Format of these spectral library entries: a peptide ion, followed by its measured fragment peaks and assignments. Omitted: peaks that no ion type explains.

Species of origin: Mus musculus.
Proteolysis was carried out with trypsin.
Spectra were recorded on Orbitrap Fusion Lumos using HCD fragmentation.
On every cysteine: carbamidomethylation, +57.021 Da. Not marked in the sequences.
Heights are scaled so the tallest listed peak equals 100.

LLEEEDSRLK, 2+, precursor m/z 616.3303
- 129.102 <7> y1-H2O
- 147.112 <7> y1
- 199.180 <81> a2
- 227.175 <38> b2
- 356.222 <7> b3
- 494.241 <26> y8-H2O^2
- 503.247 <22> y8^2
- 503.330 <26> y4
- 559.788 <30> y9^2
- 596.294 <8> b5-H2O
- 618.359 <14> y5
- 747.399 <25> y6
- 876.443 <50> y7
- 987.473 <18> y8-H2O
- 1005.485 <100> y8
- 1118.568 <11> y9
Certainty: 99%

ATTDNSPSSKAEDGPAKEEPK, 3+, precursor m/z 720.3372
- 129.103 <14> y1-H2O
- 145.097 <35> a2
- 155.081 <11> b2-H2O
- 173.092 <26> b2
- 226.155 <18> y2-H2O
- 244.165 <81> y2
- 256.128 <13> b3-H2O
- 399.724 <11> y7^2
- 400.220 <12> internal PSSK
- 428.231 <27> y8^2
- 662.978 <37> y19^3
- 693.358 <14> y13^2
- 696.661 <28> y20^3
- 714.349 <15> parent-H2O^3
- 714.671 <21> parent-NH3^3
- 785.390 <100> y15^2
- 828.918 <21> y16^2
- 855.454 <44> y8
- 885.934 <30> y17^2
- 943.445 <50> y18^2
- 958.433 <12> b19^2
- 970.471 <21> y9
- 985.448 <26> y19-NH3^2
- 993.962 <58> y19^2
Certainty: 99%

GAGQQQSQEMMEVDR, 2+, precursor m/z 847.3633
- 129.065 <16> b2
- 175.118 <38> y1
- 186.088 <35> b3
- 257.126 <23> internal QQ
- 290.146 <27> y2
- 297.120 <20> b4-NH3
- 314.146 <23> b4
- 518.255 <37> y4
- 649.295 <30> y5
- 780.335 <31> y6
- 909.374 <38> y7
- 1037.442 <33> y8
- 1124.469 <100> y9
- 1252.532 <59> y10
- 1380.584 <27> y11
Certainty: 99%

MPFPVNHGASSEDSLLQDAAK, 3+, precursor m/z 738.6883
- 120.081 <17> immonium F
- 129.102 <8> y1-H2O
- 147.112 <9> y1
- 201.105 <14> a2
- 217.134 <39> internal PF-CO
- 218.150 <8> y2
- 229.101 <15> b2
- 244.091 <5> internal QD
- 245.128 <27> internal PF
- 252.110 <5> internal NH
- 289.186 <14> y3
- 311.170 <7> internal PVN
- 357.178 <5> internal LQD
- 376.168 <52> b3
- 404.214 <15> y4
- 440.709 <8> b8^2
- 515.248 <6> y5-NH3
- 532.275 <20> y5
- 576.288 <6> internal PVNHGA
- 645.362 <29> y6
- 685.288 <5> b13^2
- 695.005 <11> y20^3
- 719.794 <6> b14-H2O^2
- 728.810 <9> b14^2
- 733.013 <6> parent-NH3^3
- 758.439 <12> y7
- 764.858 <9> y15^2
- 776.357 <6> b15-H2O^2
- 821.879 <14> y16^2
- 845.471 <15> y8
- 871.422 <5> y17^2
- 911.446 <10> y18-NH3^2
- 919.948 <100> y18^2
- 960.499 <20> y9
- 984.481 <5> y19-H2O^2
- 984.965 <10> y19-NH3^2
- 993.483 <30> y19^2
- 1042.011 <32> y20^2
- 1089.532 <8> y10
- 1176.554 <10> y11
- 1263.614 <19> y12
- 1334.632 <9> y13
- 1391.669 <17> y14
Certainty: 99%

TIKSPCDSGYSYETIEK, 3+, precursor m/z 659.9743
- 129.102 <33> y1-H2O
- 136.076 <75> immonium Y
- 187.144 <100> a2
- 188.145 <12> a2 isotope
- 215.139 <25> b2
- 276.155 <12> y2
- 389.241 <13> y3
- 490.289 <17> y4
- 619.329 <30> y5
- 782.398 <42> y6
- 869.426 <89> y7
- 882.391 <24> y15^2
- 946.426 <27> b9
- 1032.473 <20> y8
- 1089.512 <38> y9
Certainty: 99%

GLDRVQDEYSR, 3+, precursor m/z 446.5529
- 136.075 <9> immonium Y
- 143.118 <55> a2
- 171.112 <10> b2
- 175.119 <13> y1
- 262.151 <8> y2
- 425.214 <21> y3
- 518.247 <7> y8-NH3^2
- 526.760 <14> y8^2
- 554.256 <17> y4
- 575.264 <10> y9-H2O^2
- 575.760 <17> y9-NH3^2
- 584.273 <100> y9^2
- 669.278 <18> y5
Certainty: 99%